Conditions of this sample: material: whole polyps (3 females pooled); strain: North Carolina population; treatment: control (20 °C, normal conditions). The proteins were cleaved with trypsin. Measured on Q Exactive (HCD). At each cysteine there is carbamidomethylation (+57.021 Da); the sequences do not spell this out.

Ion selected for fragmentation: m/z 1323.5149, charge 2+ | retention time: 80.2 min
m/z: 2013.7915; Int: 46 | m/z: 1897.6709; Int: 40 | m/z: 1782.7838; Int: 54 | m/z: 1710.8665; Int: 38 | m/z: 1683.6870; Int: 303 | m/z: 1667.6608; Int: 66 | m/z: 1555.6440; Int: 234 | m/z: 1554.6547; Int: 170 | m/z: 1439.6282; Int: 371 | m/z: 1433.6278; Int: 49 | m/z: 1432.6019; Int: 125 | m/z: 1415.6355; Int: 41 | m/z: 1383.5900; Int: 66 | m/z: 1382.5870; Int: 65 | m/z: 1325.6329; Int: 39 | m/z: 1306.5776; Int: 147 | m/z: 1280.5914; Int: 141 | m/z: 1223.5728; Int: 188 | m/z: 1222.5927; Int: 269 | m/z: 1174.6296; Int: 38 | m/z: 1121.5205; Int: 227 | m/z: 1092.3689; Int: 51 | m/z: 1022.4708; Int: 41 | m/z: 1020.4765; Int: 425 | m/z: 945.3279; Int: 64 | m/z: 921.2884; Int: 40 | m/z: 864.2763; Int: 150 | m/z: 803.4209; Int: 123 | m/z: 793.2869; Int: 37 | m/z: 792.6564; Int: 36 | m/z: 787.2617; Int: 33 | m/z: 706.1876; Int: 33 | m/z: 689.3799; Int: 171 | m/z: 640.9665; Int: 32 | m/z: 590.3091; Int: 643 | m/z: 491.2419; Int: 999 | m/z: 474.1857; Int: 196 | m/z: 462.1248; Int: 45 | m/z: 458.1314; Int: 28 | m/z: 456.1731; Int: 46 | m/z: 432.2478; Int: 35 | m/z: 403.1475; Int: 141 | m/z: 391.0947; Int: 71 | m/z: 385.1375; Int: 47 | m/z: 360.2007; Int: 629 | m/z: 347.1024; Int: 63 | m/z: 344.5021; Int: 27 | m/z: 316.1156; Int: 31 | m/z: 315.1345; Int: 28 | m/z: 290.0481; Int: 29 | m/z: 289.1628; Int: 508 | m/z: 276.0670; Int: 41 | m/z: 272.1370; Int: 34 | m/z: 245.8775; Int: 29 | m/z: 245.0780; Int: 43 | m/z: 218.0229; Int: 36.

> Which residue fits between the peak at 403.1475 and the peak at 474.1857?
Taking the difference yields 71.0382, in agreement with alanine (A), residue mass 71.0371.

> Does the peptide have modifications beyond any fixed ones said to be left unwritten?
Modifications to report: none.

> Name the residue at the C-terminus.
Arginine, symbol R.

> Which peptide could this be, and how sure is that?
SAEDACDDVEDGCTTGCNVVMANR 90%

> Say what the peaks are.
{"int(ED)": 245.0780, "y(2)-NH3": 272.1370, "int(CD)": 276.0670, "y(2)": 289.1628, "int(AED)": 316.1156, "int(DAC)": 347.1024, "y(3)": 360.2007, "b(4)-H2O": 385.1375, "int(CDD)": 391.0947, "b(4)": 403.1475, "b(5)-H2O": 456.1731, "b(5)": 474.1857, "y(4)": 491.2419, "y(5)": 590.3091, "y(6)": 689.3799, "y(7)": 803.4209, "b(8)": 864.2763, "b(9)-H2O": 945.3279, "y(9)": 1020.4765, "y(10)": 1121.5205, "y(13)": 1439.6282, "y(14)": 1554.6547, "y(15)": 1683.6870, "y(16)": 1782.7838}

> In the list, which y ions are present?
y2, y3, y4, y5, y6, y7, y9, y10, y13, y14, y15 and y16.

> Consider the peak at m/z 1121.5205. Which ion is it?
The peak at m/z 1121.5205 belongs to y(10), i.e. the last 10 residues (TGCNVVMANR), charge 1+.

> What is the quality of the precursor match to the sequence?
We calculate m/z 1323.5122, so the error is +2.1 ppm.